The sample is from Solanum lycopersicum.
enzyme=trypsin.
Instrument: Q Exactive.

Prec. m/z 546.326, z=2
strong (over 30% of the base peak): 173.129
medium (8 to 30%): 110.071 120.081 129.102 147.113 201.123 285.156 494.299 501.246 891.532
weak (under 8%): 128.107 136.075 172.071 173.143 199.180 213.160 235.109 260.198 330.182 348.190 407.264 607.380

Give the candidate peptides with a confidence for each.
TVGNIISFIK, secure

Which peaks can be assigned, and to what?
147.113 y1, 260.198 y2, 407.264 y3, 494.299 y4, 607.380 y5, 891.532 y8, 201.123 b2, 129.102 y1-H2O, 173.129 a2, 172.071 int. GN, 235.109 int. SF, 285.156 int. GNI, 330.182 int. ISF-H2O, 348.190 int. ISF, 120.081 Imm-F

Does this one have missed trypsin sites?
No missed sites.

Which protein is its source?
Uncharacterized protein (LOC101247356, A0A3Q7HQH1), residues 290 to 299.